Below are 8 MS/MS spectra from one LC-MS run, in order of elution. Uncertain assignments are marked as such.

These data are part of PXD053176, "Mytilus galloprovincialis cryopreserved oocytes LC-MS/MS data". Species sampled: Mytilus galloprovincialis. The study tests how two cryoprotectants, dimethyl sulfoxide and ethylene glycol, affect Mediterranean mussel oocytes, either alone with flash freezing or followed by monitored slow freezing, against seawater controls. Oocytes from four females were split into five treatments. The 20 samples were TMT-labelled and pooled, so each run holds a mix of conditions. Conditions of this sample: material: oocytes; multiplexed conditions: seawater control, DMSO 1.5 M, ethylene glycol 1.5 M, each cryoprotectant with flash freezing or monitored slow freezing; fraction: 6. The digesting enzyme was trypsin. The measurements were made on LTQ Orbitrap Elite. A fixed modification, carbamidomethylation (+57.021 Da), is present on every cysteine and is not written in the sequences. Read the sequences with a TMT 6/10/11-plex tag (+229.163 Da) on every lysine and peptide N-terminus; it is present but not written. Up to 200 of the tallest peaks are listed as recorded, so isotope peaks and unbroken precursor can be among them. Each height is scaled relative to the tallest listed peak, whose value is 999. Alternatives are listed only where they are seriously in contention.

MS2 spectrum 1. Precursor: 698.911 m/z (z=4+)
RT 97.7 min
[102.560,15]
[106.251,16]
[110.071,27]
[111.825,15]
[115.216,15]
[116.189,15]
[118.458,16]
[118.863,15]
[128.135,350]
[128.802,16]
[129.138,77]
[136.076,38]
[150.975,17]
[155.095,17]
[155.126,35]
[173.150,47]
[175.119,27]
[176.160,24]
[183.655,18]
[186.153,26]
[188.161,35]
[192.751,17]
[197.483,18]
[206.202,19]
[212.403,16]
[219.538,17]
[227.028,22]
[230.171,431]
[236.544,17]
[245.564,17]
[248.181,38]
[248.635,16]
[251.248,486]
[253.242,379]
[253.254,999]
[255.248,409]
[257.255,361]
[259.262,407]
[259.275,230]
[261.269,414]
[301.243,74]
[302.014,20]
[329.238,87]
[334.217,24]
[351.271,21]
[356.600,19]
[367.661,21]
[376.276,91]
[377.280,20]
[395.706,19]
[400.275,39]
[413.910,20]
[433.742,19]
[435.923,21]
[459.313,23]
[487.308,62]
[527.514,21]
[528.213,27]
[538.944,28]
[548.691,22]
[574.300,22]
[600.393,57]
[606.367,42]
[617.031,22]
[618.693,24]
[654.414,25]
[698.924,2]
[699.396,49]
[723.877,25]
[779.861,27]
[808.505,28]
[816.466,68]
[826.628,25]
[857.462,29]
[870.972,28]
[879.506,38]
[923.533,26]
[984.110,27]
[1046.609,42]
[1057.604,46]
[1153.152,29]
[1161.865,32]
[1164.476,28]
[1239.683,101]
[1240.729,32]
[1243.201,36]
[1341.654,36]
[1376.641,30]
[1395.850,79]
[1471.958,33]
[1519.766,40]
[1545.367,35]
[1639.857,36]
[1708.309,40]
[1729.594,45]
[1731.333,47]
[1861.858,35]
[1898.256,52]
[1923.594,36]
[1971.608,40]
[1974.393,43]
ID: VASLSELQGNKEDKTEK
Estimated probability: 90%
Other contenders: -
Calculated mass: 2791.6103 Da; Protein's organism: Mytilus galloprovincialis
Marked peaks:
y(1)	376.276
y(3)	606.367
b(1)	329.238
b(2)	400.275
b(3)	487.308
b(4)	600.393
b(6)	816.466
b(8)	1057.604
y(10)-H2O++	923.533
a(1)	301.243
a(3)	459.313
tag ion	230.171
reporter	128.135
reporter	129.138
y(1) isotope	377.280

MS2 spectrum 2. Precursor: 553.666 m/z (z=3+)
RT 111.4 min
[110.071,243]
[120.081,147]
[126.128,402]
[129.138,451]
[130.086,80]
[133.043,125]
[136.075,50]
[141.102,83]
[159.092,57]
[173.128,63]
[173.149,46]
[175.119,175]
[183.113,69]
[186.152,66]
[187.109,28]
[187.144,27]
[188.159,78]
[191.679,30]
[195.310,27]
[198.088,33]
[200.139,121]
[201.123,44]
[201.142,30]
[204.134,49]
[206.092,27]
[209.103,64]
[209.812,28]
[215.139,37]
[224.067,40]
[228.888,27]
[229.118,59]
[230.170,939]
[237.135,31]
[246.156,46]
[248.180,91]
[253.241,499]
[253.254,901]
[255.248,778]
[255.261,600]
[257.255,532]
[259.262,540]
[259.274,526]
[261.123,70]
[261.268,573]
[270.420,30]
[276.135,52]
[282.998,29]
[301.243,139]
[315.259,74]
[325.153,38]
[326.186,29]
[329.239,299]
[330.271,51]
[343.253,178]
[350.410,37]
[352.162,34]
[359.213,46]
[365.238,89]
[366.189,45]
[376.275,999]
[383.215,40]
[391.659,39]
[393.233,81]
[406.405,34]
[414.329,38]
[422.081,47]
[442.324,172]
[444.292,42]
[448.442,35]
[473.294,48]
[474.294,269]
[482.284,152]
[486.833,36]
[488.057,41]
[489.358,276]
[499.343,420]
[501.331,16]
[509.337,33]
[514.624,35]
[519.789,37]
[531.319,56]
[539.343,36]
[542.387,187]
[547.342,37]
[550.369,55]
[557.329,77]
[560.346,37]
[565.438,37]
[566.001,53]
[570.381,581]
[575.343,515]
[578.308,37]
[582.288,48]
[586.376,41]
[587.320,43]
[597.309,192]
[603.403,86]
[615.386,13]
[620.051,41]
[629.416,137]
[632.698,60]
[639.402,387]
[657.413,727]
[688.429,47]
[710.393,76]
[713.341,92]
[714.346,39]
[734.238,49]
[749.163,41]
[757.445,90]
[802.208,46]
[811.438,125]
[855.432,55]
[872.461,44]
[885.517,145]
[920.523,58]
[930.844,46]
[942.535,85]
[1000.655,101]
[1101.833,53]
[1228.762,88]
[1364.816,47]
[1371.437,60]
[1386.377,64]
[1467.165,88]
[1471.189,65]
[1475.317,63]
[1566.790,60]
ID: VIGASIDGNNIK
Estimated probability: 99%
Other contenders: -
Calculated mass: 1657.9769 Da; Protein's organism: Mytilus galloprovincialis
Marked peaks:
y(1)	376.275
y(2)	489.358
y(3)	603.403
b(1)	329.239
b(2)	442.324
b(3)	499.343
b(4)	570.381
b(5)	657.413
b(7)	885.517
b(8)	942.535
y(3)-NH3	586.376
y(5)-NH3	757.445
y(6)-NH3	872.461
b(5)-H2O	639.402
a(1)	301.243
a(2)	414.329
a(4)	542.387
a(5)	629.416
tag ion	230.170
reporter	126.128
reporter	129.138
Probable second peptide in the scan: IMTICTIDVHAR, charge 3, m/z 553.64; its peaks: y(1) 175.119, y(2) 246.156, y(3) 383.215, b(2) 474.294, y(4) 482.284, b(3) 575.343, y(5) 597.309, b(4) 688.429, y(6) 710.393, y(7) 811.438

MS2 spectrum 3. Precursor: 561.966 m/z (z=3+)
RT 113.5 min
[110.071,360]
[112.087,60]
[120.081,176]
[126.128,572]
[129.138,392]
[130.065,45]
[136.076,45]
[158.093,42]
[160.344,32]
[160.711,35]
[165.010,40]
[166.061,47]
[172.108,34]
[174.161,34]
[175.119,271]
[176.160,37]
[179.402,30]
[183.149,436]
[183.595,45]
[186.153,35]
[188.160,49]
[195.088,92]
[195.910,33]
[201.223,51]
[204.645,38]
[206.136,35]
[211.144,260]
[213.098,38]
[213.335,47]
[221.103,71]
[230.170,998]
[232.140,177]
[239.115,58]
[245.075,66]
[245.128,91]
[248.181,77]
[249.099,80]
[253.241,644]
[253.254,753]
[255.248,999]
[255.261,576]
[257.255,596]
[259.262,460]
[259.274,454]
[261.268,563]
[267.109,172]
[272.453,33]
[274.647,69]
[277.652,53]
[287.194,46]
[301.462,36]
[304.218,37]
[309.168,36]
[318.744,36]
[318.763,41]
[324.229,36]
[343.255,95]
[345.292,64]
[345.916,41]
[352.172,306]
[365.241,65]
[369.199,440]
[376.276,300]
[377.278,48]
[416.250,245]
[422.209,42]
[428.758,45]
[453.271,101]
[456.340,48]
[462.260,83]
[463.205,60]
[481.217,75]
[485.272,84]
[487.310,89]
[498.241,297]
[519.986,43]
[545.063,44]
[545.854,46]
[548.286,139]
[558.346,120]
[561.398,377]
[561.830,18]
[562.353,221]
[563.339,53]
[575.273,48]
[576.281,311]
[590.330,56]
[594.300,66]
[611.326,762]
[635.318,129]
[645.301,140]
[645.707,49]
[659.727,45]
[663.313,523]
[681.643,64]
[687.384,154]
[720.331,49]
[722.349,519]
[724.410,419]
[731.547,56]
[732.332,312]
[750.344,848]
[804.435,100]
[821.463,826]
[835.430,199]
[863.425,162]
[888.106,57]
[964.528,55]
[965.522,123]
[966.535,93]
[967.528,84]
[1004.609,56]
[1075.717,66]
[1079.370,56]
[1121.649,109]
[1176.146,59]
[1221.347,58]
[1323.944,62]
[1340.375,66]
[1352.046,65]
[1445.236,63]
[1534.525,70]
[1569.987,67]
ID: WCSSLPIIEHGR
Estimated probability: 99%
Other contenders: -
Calculated mass: 1682.8766 Da
Marked peaks:
y(1)	175.119
y(2)	232.140
y(3)	369.199
y(4)	498.241
y(5)	611.326
y(6)	724.410
y(7)	821.463
b(1)	416.250
b(2)	576.281
b(3)	663.313
b(4)	750.344
b(5)	863.425
y(1)-NH3	158.093
y(3)-NH3	352.172
y(4)-NH3	481.217
y(5)-NH3	594.300
y(7)-NH3	804.435
b(3)-H2O	645.301
b(4)-H2O	732.332
a(2)	548.286
a(3)	635.318
a(4)	722.349
a(5)	835.430
int LPI	324.229
int PIIE	453.271
int PIIEH	590.330
imm. H	110.071
imm. R-NH3	112.087
tag ion	230.170
reporter	126.128
reporter	129.138

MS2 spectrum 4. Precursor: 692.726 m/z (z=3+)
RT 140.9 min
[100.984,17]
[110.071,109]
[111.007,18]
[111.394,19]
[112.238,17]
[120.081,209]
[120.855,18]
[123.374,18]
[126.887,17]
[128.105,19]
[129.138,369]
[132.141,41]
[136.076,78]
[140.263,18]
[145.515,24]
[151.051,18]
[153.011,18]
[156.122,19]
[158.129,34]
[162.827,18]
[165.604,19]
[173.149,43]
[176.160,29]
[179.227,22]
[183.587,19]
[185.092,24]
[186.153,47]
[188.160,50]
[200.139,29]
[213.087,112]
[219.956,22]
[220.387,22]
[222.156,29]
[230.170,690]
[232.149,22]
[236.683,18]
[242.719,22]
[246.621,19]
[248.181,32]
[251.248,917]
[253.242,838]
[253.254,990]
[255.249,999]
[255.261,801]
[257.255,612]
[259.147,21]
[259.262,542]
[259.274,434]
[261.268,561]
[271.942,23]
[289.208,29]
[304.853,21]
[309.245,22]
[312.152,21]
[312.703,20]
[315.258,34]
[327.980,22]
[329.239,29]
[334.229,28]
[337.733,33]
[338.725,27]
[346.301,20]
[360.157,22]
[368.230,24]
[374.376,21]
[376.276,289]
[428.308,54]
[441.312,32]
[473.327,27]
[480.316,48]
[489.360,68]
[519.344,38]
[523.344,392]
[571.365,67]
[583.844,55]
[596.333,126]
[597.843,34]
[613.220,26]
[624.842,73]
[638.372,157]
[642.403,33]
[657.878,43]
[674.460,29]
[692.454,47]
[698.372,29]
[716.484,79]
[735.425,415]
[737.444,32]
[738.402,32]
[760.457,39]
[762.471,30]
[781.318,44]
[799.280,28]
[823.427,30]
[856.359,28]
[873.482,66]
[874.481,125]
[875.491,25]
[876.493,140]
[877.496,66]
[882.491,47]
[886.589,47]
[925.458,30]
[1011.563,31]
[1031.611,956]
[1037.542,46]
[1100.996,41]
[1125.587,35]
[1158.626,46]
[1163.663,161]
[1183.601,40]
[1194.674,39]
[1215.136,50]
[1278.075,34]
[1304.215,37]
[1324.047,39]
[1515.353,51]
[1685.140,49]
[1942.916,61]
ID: SKLEDYFPDFK
Estimated probability: 99%
Other contenders: -
Calculated mass: 2075.1548 Da; Protein's organism: Mytilus galloprovincialis
Marked peaks:
y(1)	376.276
y(2)	523.344
y(3)	638.372
y(4)	735.425
y(5)	882.491
b(2)	674.460
b(2)++	337.733
b(5)	1031.611
b(6)	1194.674
b(6)++	597.843
a(1)	289.208
int FPD	360.157
imm. F	120.081
imm. Y	136.076
tag ion	230.170
reporter	129.138

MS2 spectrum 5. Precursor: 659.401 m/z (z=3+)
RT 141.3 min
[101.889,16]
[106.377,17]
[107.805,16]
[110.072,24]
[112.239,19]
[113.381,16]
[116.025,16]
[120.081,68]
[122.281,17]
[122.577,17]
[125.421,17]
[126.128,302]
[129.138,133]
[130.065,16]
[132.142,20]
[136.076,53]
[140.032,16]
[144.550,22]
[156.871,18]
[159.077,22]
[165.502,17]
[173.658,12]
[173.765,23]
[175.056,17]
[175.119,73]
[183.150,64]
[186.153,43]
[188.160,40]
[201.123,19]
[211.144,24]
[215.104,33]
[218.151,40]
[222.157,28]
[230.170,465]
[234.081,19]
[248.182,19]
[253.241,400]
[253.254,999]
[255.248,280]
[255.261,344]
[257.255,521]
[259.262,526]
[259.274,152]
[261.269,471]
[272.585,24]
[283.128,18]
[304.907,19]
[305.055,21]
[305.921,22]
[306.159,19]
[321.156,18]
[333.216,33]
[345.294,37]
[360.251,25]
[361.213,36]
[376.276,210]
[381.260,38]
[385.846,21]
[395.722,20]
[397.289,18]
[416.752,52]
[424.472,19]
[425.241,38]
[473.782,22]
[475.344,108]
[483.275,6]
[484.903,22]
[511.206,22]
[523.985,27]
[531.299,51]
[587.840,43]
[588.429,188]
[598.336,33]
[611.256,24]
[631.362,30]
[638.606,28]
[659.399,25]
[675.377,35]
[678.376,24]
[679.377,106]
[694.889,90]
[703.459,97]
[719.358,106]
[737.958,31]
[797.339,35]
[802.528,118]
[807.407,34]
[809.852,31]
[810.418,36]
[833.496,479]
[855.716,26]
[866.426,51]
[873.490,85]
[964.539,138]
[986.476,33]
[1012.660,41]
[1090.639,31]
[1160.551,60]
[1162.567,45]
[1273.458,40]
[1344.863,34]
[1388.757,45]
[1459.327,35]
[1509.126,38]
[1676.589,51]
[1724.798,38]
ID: MKDMPIVDLVK
Estimated probability: 99%
Other contenders: -
Calculated mass: 1975.1819 Da; Protein's organism: Mytilus galloprovincialis
Marked peaks:
y(1)	376.276
y(2)	475.344
y(3)	588.429
y(4)	703.459
y(5)	802.528
y(7)	1012.660
b(1)	361.213
b(3)	833.496
b(4)	964.539
b(5)++	531.299
b(6)++	587.840
b(8)++	694.889
a(1)	333.216
parent+++	659.399
int PIVD	425.241
tag ion	230.170
reporter	126.128
reporter	129.138

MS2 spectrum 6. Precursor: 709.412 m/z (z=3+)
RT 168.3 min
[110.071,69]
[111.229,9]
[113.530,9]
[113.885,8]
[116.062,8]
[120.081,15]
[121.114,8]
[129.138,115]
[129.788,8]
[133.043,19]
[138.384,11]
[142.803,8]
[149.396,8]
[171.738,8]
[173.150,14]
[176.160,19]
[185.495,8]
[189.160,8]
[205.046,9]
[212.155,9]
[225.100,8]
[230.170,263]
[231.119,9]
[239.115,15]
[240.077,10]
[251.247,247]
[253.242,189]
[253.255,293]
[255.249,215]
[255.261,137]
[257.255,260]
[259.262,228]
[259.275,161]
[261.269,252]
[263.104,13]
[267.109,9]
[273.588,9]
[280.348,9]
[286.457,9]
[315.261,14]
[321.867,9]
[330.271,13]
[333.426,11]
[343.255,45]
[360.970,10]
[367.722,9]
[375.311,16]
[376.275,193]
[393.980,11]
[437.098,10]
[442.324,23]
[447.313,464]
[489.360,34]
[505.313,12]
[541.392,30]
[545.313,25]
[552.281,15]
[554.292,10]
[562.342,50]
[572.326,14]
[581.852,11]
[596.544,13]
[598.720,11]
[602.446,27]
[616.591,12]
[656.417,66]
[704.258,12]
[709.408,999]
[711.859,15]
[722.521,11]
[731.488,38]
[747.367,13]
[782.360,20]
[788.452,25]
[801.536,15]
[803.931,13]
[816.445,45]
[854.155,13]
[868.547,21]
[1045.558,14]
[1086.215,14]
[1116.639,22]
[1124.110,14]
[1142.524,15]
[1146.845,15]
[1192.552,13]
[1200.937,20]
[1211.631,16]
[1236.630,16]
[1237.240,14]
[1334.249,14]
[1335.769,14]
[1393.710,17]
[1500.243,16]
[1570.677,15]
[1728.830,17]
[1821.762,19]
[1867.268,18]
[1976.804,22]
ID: IVVDCIDTIHELLK
Estimated probability: 90%
Other contenders: -
Calculated mass: 2125.2223 Da; Protein's organism: Mytilus galloprovincialis
Marked peaks:
y(1)	376.275
y(2)	489.360
y(3)	602.446
y(4)	731.488
y(5)	868.547
b(1)	343.255
b(2)	442.324
b(3)	541.392
b(4)	656.417
b(5)	816.445
a(1)	315.261
a(5)	788.452
imm. H	110.071
imm. C(cam)	133.043
tag ion	230.170
reporter	129.138

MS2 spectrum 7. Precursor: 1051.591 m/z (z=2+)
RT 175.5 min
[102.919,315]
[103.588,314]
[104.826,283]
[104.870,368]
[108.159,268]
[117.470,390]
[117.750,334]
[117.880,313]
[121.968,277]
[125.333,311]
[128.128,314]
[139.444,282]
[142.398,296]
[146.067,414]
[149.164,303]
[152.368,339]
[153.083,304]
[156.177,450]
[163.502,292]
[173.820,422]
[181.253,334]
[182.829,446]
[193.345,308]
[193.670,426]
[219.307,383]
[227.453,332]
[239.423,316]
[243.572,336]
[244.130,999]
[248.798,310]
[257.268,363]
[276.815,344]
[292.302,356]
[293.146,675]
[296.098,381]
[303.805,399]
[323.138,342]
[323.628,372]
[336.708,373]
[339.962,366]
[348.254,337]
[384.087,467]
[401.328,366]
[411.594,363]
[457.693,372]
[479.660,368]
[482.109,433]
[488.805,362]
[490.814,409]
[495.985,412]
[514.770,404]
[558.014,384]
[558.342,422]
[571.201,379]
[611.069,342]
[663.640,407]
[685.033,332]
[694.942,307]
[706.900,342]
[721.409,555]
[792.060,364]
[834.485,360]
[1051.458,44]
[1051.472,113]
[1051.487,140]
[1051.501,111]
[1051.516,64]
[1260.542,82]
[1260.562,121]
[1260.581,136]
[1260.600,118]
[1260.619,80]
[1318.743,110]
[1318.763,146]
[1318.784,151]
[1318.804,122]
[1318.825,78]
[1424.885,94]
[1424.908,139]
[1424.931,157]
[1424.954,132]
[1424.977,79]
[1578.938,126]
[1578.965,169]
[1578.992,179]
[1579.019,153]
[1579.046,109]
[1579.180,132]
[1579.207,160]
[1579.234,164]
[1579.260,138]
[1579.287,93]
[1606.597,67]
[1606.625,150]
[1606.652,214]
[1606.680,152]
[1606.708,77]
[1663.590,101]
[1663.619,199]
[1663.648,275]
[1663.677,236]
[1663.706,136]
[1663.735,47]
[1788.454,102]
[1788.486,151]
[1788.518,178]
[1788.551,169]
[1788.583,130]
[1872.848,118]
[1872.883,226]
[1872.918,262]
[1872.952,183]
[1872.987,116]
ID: NITYLPSGQQTLLSLPQ
Estimated probability: 90%
Other contenders: -
Calculated mass: 2101.1622 Da
Marked peaks:
y(2)	244.130
b(3)	558.342
b(4)	721.409
b(5)	834.485
reporter	128.128

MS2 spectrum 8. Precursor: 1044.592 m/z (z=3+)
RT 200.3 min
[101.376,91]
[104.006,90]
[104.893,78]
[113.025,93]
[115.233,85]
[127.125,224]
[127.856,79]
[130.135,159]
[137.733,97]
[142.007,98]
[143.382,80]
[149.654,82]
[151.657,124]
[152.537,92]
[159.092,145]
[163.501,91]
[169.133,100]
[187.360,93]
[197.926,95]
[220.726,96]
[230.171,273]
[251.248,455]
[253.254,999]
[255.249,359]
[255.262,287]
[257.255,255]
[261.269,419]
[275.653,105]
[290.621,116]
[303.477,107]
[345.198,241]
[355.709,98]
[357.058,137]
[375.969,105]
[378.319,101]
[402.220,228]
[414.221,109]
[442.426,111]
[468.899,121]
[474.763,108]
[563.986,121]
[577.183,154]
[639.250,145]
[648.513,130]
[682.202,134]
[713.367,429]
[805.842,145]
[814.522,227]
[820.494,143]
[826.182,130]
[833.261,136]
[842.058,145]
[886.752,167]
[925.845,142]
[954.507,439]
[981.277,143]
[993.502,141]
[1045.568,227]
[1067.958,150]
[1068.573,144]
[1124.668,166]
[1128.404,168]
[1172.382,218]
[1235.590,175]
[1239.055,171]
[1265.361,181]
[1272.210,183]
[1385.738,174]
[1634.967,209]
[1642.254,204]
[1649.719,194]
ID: DGPVDLGAIPADADWLNIVRPVLEK
Estimated probability: 60%
Other contenders: none of these (prob. 40%)
Marked peaks:
y(5)	814.522
b(1)	345.198
b(2)	402.220
b(5)	713.367
b(8)	954.507
imm. W	159.092
tag ion	230.171
reporter	127.125
reporter	130.135